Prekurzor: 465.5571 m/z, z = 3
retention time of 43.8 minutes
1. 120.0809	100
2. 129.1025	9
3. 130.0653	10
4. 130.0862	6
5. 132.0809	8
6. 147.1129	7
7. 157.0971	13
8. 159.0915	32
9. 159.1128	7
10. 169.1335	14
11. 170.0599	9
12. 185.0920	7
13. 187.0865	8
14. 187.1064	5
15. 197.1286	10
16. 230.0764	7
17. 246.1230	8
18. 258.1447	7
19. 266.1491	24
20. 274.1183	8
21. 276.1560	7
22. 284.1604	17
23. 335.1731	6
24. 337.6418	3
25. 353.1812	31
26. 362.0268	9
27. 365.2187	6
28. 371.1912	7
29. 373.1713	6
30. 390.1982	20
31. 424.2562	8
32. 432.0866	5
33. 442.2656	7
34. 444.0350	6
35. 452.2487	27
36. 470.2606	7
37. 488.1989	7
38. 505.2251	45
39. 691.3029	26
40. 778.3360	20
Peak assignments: [(147.1129, "y1"), (276.1560, "y2"), (390.1982, "y3"), (505.2251, "y4"), (691.3029, "y5"), (778.3360, "y6"), (185.0920, "b2"), (284.1604, "b3"), (371.1912, "b4"), (470.2606, "b5"), (129.1025, "y1-H2O"), (130.0862, "y1-NH3"), (258.1447, "y2-H2O"), (373.1713, "y3-NH3"), (187.0865, "y3-NH3(2+)"), (488.1989, "y4-NH3"), (337.6418, "y5-NH3(2+)"), (266.1491, "b3-H2O"), (353.1812, "b4-H2O"), (452.2487, "b5-H2O"), (157.0971, "a2"), (442.2656, "a5"), (159.1128, "internal VS-CO"), (169.1335, "internal PV-CO"), (187.1064, "internal VS"), (197.1286, "internal PV"), (230.0764, "internal DN"), (246.1230, "internal SW-CO"), (274.1183, "internal SW"), (120.0809, "immonium F"), (159.0915, "immonium W")]
Best match: SPVSVFSWDNEK (high, 99%)
Molecular formula: C63H91N15O21 | Calculated monoisotopic mass: 1393.6514 Da | Error: -1.4 ppm | From protein: Aurora kinase A- and ninein-interacting protein (AUNIP, Q9H7T9) | Residues: 267-278 | Taxon: Homo sapiens | Order not fixed by the main ion series: S1-P2

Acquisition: Organism(s): Homo sapiens. The enzyme used for digestion was trypsin. Ions fragmented via HCD.